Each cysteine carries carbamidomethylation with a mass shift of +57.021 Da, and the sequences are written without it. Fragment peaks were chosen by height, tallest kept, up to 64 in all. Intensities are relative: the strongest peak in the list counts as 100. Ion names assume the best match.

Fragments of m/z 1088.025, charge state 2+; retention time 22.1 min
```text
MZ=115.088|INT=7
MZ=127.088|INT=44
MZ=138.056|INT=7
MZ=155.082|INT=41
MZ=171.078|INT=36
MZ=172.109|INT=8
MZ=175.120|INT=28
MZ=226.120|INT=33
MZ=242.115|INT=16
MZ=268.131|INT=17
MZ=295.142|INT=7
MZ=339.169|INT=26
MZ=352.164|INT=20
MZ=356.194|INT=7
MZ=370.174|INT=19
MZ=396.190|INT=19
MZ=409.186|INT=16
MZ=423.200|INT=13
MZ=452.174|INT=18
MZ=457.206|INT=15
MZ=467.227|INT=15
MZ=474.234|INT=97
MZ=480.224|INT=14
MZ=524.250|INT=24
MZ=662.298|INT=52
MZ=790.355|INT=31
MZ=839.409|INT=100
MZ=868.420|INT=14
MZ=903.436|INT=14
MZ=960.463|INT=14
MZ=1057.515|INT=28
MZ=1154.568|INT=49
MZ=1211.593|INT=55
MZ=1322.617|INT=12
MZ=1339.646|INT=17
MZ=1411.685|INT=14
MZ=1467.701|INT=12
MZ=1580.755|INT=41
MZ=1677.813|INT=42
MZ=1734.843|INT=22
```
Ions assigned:
y(1) +R 175.12
y(4) +P[+15.9949]GE 474.23
y(6) +GM 662.30
y(7) +Q 790.36
y(8) +L 903.44
y(9) +G 960.46
y(10) +P 1057.52
y(11) +P 1154.57
y(12) +G 1211.59
y(13) +Q 1339.65
y(15) +GA 1467.70
y(16) +P[+15.9949] 1580.76
y(17) +P 1677.81
y(17)^2 839.41
y(18) +G 1734.84
b(5) 370.17
y(4)-NH3 457.21
y(13)-NH3 1322.62
b(5)-H2O 352.16
b(6)-H2O 423.20
b(7)-H2O 480.22
GP-CO internal 127.09
GP internal 155.08
P[+15.9949]G internal 171.08
GPA internal 226.12
SGP internal 242.12
GPP[+15.9949] internal 268.13
AGPP[+15.9949] internal 339.17
GLQG internal 356.19
PP[+15.9949]GAQ internal 467.23
PP[+15.9949]GAQG internal 524.25
ID: GASGPAGPP[+15.9949]GAQGPPGLQGMP[+15.9949]GER (75%)

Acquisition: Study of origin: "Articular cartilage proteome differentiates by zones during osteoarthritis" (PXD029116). Derived from Homo sapiens. Laser microdissection of cartilage zones, in situ trypsin digestion with RapiGest, label-free data-dependent LC-MS/MS on Q Exactive with Dionex Ultimate 3000 nanoLC. Conditions of this sample: material: articular cartilage; extract: deep zone. The digest was prepared with trypsin. Mass spectrometer: Q Exactive.